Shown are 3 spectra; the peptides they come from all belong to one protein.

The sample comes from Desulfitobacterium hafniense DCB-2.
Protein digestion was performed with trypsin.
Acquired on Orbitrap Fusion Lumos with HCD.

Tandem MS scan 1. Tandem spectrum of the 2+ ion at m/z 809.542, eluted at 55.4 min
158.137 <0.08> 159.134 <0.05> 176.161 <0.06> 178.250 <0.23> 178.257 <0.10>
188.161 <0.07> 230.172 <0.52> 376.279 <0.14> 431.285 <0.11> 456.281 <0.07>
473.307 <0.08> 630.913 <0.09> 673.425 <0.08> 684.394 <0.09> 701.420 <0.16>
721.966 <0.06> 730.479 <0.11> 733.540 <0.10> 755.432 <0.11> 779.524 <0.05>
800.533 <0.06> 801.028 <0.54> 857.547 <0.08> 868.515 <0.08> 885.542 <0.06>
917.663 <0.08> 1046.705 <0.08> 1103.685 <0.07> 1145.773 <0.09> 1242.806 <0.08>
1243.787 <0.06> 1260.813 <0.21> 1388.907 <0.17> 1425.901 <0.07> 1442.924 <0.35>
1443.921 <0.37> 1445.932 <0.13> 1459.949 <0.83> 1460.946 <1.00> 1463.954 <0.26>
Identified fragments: 376.28 = y1 +K(+229.16) | 733.54 = y2 +K(+229.16) | 917.66 = y4 +AI | 1046.71 = y5 +E | 1145.77 = y6 +V | 473.31 = b2 +(+229.16)-SR | 701.42 = b4 +VE | 885.54 = b6 +AI | 1242.81 = b7 +K(+229.16) | 456.28 = b2-NH3 | 684.39 = b4-NH3 | 755.43 = b5-NH3 | 868.52 = b6-NH3 | 673.43 = a4 | 857.55 = a6 | 800.53 = precursor-H2O 2+ | 801.03 = precursor-NH3 2+ | 230.17 = cleaved tag
Call: (+229.16)-SRVEAIK(+229.16)K(+229.16)
How sure: high

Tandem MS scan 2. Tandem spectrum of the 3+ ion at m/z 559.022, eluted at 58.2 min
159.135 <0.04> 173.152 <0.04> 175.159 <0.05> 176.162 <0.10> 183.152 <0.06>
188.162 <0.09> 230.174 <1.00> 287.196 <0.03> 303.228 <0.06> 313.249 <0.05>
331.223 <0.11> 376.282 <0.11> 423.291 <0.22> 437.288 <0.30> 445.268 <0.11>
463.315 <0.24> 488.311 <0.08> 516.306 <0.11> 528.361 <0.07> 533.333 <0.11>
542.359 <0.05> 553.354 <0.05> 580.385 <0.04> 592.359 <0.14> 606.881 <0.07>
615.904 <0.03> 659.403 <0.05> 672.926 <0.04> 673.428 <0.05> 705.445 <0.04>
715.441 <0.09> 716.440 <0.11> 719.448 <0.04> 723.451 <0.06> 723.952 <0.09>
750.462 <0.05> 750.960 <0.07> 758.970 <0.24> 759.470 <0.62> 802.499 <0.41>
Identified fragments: 376.28 = y1 +K(+229.16) | 463.32 = y2 +S | 592.36 = y3 +E | 705.45 = y4 +I | 802.50 = y5 +P | 580.39 = y6 2+ +K(+229.16) | 615.90 = y7 2+ +A | 672.93 = y8 2+ +N | 331.22 = b1 +(+229.16)-T | 445.27 = b2 +N | 516.31 = b3 +A | 437.29 = b4 2+ +K(+229.16) | 542.36 = b6 2+ +PI | 606.88 = b7 2+ +E | 303.23 = a1 | 488.31 = a3 | 553.35 = precursor-NH3 3+ | 230.17 = cleaved tag | 673.43 = y8 2+ iso1
Call: (+229.16)-TNAK(+229.16)PIESK(+229.16)
How sure: high

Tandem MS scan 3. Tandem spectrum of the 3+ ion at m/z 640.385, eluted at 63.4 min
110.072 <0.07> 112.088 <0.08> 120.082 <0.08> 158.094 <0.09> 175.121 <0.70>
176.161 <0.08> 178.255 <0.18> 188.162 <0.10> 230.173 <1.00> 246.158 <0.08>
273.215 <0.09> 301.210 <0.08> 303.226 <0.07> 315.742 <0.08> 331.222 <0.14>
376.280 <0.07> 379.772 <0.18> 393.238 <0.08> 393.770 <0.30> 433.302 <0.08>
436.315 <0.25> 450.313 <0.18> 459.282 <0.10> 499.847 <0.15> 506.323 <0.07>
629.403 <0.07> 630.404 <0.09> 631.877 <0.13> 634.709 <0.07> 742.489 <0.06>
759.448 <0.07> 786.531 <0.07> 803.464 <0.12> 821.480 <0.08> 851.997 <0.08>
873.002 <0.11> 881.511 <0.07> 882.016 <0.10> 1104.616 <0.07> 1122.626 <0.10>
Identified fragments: 175.12 = y1 +R | 331.22 = y2 +R | 301.21 = b1 +(+229.16)-A | 786.53 = b3 +K(+229.16)Q | 393.77 = b3 2+ | 450.31 = b4 2+ +I | 499.85 = b5 2+ +V | 630.40 = b7 2+ +FN | 759.45 = b9 2+ +EE | 158.09 = y1-NH3 | 273.22 = a1 | 634.71 = precursor-NH3 3+ | 112.09 = immonium R-NH3 | 120.08 = immonium F | 230.17 = cleaved tag
Call: (+229.16)-AK(+229.16)QIVFNEEARR
How sure: high

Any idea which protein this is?
Chaperonin GroEL (groEL, B8FNT7).

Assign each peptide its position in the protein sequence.
AKQIVFNEEARR (2-13), TNAKPIESK (132-140), SRVEAIKK (342-349).

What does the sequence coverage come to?
The protein has 544 residues and they cover 29 of them (5%).